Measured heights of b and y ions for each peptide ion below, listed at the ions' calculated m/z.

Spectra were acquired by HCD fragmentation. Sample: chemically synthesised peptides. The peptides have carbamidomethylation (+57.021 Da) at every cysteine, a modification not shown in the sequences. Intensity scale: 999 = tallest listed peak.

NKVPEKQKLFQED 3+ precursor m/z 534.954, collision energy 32
134.045	629	y(1)
243.145	689	b(2)
263.087	139	y(2)
342.214	999	b(3)
391.146	75	y(3)
412.735	59	b(7)++
439.266	32	b(4)
476.782	44	b(8)++
518.277	93	y(8)++
533.324	62	b(9)++
538.214	39	y(4)
568.309	115	b(5)
606.859	78	b(10)++
631.325	650	y(10)++
651.298	40	y(5)
670.888	112	b(11)++
680.859	340	y(11)++
696.404	51	b(6)
735.409	55	b(12)++
744.906	34	y(12)++
779.393	110	y(6)
907.452	86	y(7)
1035.547	59	y(8)
1261.642	40	y(10)

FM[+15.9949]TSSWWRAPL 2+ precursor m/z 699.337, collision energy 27
229.155	530	y(2)
295.111	432	b(2)
300.192	94	y(3)
396.159	117	b(3)
456.293	233	y(4)
483.191	75	b(4)
585.263	100	b(9)++
642.372	282	y(5)
828.452	214	y(6)
915.484	347	y(7)
1002.516	263	y(8)
1098.483	95	b(8)
1103.563	999	y(9)
1169.520	246	b(9)

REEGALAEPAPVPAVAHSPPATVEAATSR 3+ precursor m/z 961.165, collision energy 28
175.119	26	y(1)
415.194	24	b(3)
501.764	18	y(10)++
505.273	60	y(5)
512.757	26	b(10)++
550.291	423	y(11)++
561.283	63	b(11)++
610.817	56	b(12)++
656.336	36	b(6)
659.344	36	b(13)++
662.336	153	y(13)++
694.862	51	b(14)++
697.855	60	y(14)++
727.373	42	b(7)
744.396	60	b(15)++
747.389	29	y(15)++
779.915	45	b(16)++
831.434	280	y(17)++
834.432	152	y(8)
848.444	331	b(17)++
856.416	222	b(8)
891.960	836	b(18)++
929.495	96	y(19)++
940.487	82	b(19)++
953.469	30	b(9)
1002.521	132	y(10)
1013.539	77	y(21)++
1024.506	176	b(10)
1099.574	999	y(11)
1121.559	30	b(11)
1186.606	367	y(12)
1189.111	40	b(24)++
1220.627	310	b(12)
1323.665	141	y(13)
1388.717	36	b(14)
1394.702	97	y(14)
1487.785	34	b(15)
1558.822	166	b(16)
1782.913	39	b(18)

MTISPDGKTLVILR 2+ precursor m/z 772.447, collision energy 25
175.119	172	y(1)
233.095	205	b(2)
346.180	112	b(3)
433.212	260	b(4)
450.305	58	y(8)++
500.355	66	y(4)
556.345	636	y(10)++
599.861	999	y(11)++
656.403	474	y(12)++
706.927	265	y(13)++
714.487	106	y(6)
899.604	173	y(8)
1014.631	46	y(9)
1111.683	951	y(10)
1143.608	49	b(11)
1198.715	346	y(11)
1311.799	73	y(12)
1369.776	67	b(13)
1412.847	54	y(13)